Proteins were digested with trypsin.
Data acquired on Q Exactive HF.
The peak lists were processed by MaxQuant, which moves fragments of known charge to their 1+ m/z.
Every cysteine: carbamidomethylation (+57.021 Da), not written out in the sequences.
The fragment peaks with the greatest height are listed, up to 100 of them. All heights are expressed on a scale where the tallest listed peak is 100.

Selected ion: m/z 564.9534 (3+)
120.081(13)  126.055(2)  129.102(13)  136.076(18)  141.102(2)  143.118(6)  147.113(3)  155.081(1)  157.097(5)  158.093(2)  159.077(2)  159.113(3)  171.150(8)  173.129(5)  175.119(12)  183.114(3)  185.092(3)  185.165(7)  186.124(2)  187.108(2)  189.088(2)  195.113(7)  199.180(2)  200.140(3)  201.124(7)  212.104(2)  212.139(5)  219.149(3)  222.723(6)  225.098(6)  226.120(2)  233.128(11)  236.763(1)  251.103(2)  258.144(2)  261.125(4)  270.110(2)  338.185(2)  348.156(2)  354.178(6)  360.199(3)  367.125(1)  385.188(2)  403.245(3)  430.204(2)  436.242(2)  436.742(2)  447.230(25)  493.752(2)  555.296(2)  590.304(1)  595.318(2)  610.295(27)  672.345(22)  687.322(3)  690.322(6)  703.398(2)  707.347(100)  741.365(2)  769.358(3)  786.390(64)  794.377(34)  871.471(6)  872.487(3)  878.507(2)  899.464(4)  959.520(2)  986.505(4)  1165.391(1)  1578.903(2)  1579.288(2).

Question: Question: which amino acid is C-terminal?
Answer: R, arginine.

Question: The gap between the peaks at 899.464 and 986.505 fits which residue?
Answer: The spacing of 87.041 matches serine (S), whose residue mass is 87.032.

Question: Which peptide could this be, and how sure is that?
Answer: VFRGPDNISPYSGQR, 99%

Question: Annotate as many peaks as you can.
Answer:
y1 175.119
y3 360.199
y4 447.230
y5 610.295
y6 707.347
y6^2 354.178
y7 794.377
b3 403.245
b6 672.345
b7 786.390
b8 899.464
b9 986.505
b9^2 493.752
y1-17 158.093
y4-17 430.204
y6-17 690.322
b7-17 769.358
b7-17^2 385.188
b13-17^2 687.322
a2 219.149
internal GP 155.081
internal SP-28 157.097
internal IS-28 173.129
internal IS-18 183.114
internal SP 185.092
internal IS 201.124
internal PY-28 233.128
internal YS 251.103
internal PY 261.125
internal GPD 270.110
internal SPY 348.156
imm. F 120.081
imm. Y 136.076